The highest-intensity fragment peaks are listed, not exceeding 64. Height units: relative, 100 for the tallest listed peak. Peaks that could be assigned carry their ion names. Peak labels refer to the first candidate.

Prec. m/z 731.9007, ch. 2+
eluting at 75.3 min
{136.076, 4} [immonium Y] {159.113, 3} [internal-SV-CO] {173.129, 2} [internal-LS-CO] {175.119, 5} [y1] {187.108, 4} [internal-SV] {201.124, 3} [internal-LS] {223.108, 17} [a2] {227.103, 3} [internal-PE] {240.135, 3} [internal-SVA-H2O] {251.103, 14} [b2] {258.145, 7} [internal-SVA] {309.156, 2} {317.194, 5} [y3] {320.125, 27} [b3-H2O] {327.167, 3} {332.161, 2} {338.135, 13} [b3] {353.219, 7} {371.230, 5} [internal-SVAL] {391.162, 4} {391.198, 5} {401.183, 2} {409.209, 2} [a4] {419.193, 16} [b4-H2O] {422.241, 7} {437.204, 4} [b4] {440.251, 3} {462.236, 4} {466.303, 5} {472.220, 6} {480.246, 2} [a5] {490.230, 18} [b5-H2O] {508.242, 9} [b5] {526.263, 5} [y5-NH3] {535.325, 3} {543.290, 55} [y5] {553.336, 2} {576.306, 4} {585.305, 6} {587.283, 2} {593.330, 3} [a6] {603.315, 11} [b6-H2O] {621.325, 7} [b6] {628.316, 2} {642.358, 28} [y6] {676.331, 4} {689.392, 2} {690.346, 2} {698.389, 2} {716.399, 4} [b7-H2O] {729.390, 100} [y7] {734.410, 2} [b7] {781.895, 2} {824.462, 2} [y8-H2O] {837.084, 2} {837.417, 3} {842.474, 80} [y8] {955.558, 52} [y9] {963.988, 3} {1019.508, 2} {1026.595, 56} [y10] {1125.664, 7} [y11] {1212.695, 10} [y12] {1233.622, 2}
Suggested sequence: SYSVALLSVPEAAR, probability 99%
Mods: none | Formula: C65H107N17O21 | Calculated mass: 1461.7827 Da | Precursor mass error: +2.8 ppm | Intensity explained: 86% | Cleavages seen: 10 of 13 | Neutral mass: 1461.787 Da

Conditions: Sample source (organism): Cricetulus griseus. Experimental condition: strain: CHO-K1GS (non-antibody producing); material: cell pellet; medium: CD FortiCHO with 4 mM L-glutamine; treatment: cycloheximide before harvest; dose: 100 µg/ml for 5 min; time: 96 h (exponential phase). Enzymatic digestion was performed using trypsin. Which instrument and fragmentation? Orbitrap Eclipse and HCD.